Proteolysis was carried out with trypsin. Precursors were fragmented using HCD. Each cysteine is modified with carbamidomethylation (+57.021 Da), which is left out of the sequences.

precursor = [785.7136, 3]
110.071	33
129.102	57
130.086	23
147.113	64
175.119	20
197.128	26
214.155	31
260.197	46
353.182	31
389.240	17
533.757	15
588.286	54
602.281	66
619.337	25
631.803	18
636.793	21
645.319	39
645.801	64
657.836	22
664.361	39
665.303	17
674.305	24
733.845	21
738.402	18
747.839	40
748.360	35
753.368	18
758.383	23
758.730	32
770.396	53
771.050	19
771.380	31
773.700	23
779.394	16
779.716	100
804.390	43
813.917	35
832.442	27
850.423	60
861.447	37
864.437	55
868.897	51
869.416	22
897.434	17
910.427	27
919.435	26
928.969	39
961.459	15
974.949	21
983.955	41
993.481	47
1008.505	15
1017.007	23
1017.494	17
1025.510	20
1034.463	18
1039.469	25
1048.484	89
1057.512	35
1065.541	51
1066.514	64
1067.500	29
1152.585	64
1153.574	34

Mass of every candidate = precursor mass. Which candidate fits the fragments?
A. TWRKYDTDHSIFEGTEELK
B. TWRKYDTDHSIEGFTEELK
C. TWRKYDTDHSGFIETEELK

C, peptide TWRKYDTDHSGFIETEELK.

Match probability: 0.99
Identified fragments:
  110.071 imm H
  129.102 y1-H2O
  130.086 y1-NH3
  147.113 y1
  260.197 y2
  389.240 y3
  533.757 b8^2
  602.281 b9^2
  619.337 y5
  636.793 b10-H2O^2
  645.319 y11^2
  645.801 b10^2
  665.303 b11-H2O^2
  674.305 b11^2
  747.839 b12^2
  748.360 y6
  753.368 y13^2
  779.716 parent-H2O^3
  804.390 b13^2
  850.423 b6
  861.447 y7
  868.897 b14^2
  910.427 b15-H2O^2
  919.435 b15^2
  974.949 b16-H2O^2
  983.955 b16^2
  1008.505 y8
  1025.510 y17-H2O^2
  1039.469 b17-H2O^2
  1048.484 b17^2
  1065.541 y9
  1066.514 b8
  1152.585 y10